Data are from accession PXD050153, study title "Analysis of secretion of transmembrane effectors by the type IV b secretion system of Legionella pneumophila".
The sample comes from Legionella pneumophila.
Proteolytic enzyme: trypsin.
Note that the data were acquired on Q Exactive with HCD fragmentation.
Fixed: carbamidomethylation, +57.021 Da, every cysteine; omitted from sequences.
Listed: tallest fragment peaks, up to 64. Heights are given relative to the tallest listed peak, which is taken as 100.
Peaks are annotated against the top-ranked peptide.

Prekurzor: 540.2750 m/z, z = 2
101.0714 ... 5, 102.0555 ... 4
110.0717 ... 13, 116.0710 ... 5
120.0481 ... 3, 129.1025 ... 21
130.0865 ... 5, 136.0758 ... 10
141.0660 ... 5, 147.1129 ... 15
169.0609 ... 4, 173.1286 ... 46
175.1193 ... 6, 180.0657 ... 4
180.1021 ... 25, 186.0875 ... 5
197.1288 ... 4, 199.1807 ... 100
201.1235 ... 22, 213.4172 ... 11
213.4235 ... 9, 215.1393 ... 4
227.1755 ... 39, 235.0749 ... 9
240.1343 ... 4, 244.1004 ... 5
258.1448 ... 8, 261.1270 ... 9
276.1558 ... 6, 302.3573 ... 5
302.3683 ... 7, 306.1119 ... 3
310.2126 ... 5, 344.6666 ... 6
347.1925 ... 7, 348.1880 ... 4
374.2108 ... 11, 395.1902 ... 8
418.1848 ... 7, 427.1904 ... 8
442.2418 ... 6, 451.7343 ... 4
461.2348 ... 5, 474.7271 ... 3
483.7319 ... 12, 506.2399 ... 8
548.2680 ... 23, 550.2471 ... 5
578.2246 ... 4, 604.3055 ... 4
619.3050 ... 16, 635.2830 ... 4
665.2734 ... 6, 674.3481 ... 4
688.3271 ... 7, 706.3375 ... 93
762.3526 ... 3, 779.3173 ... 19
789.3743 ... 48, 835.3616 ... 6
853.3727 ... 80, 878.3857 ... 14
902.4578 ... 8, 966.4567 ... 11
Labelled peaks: y1 (147.1129), y2 (276.1558), y3 (347.1925), y5 (548.2680), y7 (706.3375), y8 (853.3727), y8++ (427.1904), y9 (966.4567), y9++ (483.7319), b2 (227.1755), b3 (374.2108), y1-H2O (129.1025), y1-NH3 (130.0865), y2-H2O (258.1448), y7-H2O (688.3271), y7-H2O++ (344.6666), y8-CH4SO (789.3743), y8-H2O (835.3616), y8-CH4SO++ (395.1902), y8-H2O++ (418.1848), y9-CH4SO (902.4578), y9-CH4SO++ (451.7343), y9-H2O++ (474.7271), b3-CH4SO (310.2126), a2 (199.1807), int NA (186.0875), int M[Oxidation]S (235.0749), int LM[Oxidation] (261.1270), int M[Oxidation]SA (306.1119), immonium E (102.0555)
Interpretation: ILM[Oxidation]SASNAEK
Conf.: confident
Mods: oxidation on M3
Chemical formula: C44H78N12O17S
Theoretical neutral mass: 1078.5329 Da
Error: +2.4 ppm
Bond coverage: 7 of 9
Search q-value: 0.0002
Observed mass: 1078.535 Da
Peptide ends: one end was not made by the enzyme